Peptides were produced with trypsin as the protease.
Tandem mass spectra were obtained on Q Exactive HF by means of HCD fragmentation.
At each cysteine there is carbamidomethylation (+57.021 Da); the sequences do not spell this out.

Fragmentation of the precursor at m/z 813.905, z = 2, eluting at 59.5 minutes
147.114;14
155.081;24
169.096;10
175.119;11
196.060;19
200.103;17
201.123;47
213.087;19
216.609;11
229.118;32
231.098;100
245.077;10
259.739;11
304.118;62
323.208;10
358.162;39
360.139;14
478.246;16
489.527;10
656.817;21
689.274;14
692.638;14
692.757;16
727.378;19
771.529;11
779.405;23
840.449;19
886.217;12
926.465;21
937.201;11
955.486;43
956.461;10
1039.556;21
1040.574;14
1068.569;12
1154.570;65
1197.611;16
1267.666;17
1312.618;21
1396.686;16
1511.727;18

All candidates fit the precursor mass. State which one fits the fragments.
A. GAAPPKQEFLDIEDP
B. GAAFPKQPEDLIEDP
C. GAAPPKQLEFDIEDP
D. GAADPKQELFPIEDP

Answer: A
Number of matched b and y ions: 10 for A, 8 for B, 8 for C and 7 for D.

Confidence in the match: 99%
Matched peaks: 169.096 is internal AP, 200.103 is b(3), 201.123 is internal LD-28, 213.087 is y(2)-18, 229.118 is internal LD, 231.098 is y(2), 245.077 is internal ED, 323.208 is internal PPK, 358.162 is internal DIE, 360.139 is y(3), 656.817 is y(11)-18(2+), 727.378 is internal PPKQEF, 779.405 is b(8), 926.465 is b(9), 1039.556 is b(10), 1154.570 is b(11), 1267.666 is b(12), 1312.618 is y(11)-18, 1396.686 is b(13), 1511.727 is b(14)